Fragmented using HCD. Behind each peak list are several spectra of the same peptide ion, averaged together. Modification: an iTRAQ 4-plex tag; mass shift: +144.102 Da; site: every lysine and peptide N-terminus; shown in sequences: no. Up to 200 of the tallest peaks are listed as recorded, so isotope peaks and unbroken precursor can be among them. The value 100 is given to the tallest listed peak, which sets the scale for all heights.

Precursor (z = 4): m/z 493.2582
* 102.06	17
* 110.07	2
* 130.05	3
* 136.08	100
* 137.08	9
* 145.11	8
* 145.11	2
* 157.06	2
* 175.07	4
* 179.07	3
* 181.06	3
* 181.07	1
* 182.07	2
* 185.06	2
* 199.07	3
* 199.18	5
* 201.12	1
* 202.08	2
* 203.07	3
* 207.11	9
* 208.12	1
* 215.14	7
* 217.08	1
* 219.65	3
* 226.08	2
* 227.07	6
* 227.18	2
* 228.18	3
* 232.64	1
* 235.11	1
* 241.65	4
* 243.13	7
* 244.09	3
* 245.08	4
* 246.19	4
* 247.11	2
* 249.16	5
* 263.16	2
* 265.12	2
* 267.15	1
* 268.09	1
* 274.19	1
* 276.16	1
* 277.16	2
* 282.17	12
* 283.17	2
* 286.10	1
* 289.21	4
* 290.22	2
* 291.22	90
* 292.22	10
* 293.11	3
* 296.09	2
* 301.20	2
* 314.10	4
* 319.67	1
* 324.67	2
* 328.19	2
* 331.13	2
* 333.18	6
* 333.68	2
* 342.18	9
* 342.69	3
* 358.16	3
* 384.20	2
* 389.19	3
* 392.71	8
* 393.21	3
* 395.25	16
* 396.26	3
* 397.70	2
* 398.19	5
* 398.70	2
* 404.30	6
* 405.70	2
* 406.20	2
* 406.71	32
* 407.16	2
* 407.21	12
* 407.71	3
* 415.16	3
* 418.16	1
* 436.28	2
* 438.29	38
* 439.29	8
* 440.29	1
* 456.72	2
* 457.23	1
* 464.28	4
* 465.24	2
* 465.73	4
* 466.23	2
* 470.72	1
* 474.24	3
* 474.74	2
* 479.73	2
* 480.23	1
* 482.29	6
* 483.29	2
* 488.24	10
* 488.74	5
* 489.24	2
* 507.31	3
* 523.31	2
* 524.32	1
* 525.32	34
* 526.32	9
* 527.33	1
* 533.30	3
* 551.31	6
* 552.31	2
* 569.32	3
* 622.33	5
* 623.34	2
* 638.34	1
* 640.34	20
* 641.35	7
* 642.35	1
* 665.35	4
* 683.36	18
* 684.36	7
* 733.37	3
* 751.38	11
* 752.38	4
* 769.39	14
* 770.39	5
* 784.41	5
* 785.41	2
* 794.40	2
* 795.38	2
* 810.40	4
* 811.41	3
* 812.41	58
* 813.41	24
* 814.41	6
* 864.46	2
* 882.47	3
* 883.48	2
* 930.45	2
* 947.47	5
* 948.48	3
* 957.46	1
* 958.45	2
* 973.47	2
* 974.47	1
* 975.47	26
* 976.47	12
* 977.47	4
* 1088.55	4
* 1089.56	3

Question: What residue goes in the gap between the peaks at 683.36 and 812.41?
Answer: The gap equals 129.05 and corresponds to glutamate (E), which has a residue mass of 129.04.

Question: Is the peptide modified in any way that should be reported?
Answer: No.

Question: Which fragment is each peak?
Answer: imm(Y) (136.08) | y1+ (291.22) | b6+ (812.41) | y2+ (438.29) | y3+ (525.32) | b6++ (406.71) | b7+ (975.47) | b6+ isotope (813.41) | y4+ (640.34) | b5+ (683.36) | imm(E) (102.06) | b2+ (395.25) | y5+ (769.39) | b1+ (282.17) | b6++ isotope (407.21) | b7+ isotope (976.47) | y5-H2O+ (751.38) | b7++ (488.24) | y1+ isotope (292.22) | b5++ (342.18) | y3+ isotope (526.32) | int(SF-CO) (207.11) | imm(Y) isotope (137.08) | y2+ isotope (439.29) | cleaved tag (145.11) | int(IE) (243.13) | int(IE-CO) (215.14) | y4+ isotope (641.35) | b5+ isotope (684.36) | b6+ 2nd isotope (814.41) | b3+ (482.29) | int(ED-H2O) (227.07) | b5-H2O++ (333.18) | b4-H2O+ (551.31) | a7+ (947.47) | int(II-CO) (199.18) | a6+ (784.41) | y5+ isotope (770.39) | int(YI-CO) (249.16) | y4-H2O+ (622.33) | b7++ isotope (488.74) | b6-NH3++ (398.19) | b8+ (1088.55) | int(SS) (175.07) | y5-H2O+ isotope (752.38) | b3++ (241.65) | b3-H2O+ (464.28) | int(ED) (245.08) | b7+ 2nd isotope (977.47) | b5-H2O+ (665.35) | int(IED) (358.16) | y6+ (882.47) | y3-H2O+ (507.31) | b4+ (569.32) | y2++ (219.65) | b2+ isotope (396.26) | b6++ 2nd isotope (407.71) | b5++ isotope (342.69) | a7+ isotope (948.48) | int(NE) (244.09) | int(DS) (203.07) | int(EY) (293.11) | b8+ isotope (1089.56) | b7-NH3+ (958.45) | b7-NH3++ (479.73) | a6+ isotope (785.41) | b6-NH3+ (795.38) | int(II) (227.18) | int(NE-H2O) (226.08) | imm(H) (110.07) | b5-H2O++ isotope (333.68) | y3++ (263.16) | b7++ 2nd isotope (489.24) | b6-H2O+ (794.40) | int(YI) (277.16) | int(EY-CO) (265.12) | b6-NH3++ isotope (398.70) | y6-H2O+ (864.46) | int(SS-H2O) (157.06) | int(NEY) (407.16) | b6-H2O++ (397.70) | y6+ isotope (883.48) | int(SN) (202.08) | b4-H2O+ isotope (552.31) | b1+ isotope (283.17) | int(DS-H2O) (185.06) | int(EYI) (406.20) | y4-H2O+ isotope (623.34) | int(SNE) (331.13) | b3+ isotope (483.29) | y3+ 2nd isotope (527.33) | y4+ 2nd isotope (642.35) | int(ED-CO) (217.08) | b4-H2O++ (276.16) | int(SSNE) (418.16) | b7-NH3++ isotope (480.23) | b7-H2O+ (957.46) | y1-NH3+ (274.19) | b3-H2O++ (232.64) | int(SF) (235.11) | int(IS) (201.12) | int(SF-CO) isotope (208.12) | y2+ 2nd isotope (440.29)

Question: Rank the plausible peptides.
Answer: HISSNEYIIEDSFK
Probability: 99%

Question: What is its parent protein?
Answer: Merozoite surface protein 1 (MSP1, Q8I0U8), residues 1400 to 1413.

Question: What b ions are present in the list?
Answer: b1, b2, b3, b4, b5, b6, b7 and b8.

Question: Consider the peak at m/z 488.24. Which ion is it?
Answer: Peak at m/z 488.24, assigned b7++: the first 7 residues (HISSNEY), charge 2+.

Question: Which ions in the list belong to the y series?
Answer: y1, y2, y3, y4, y5 and y6.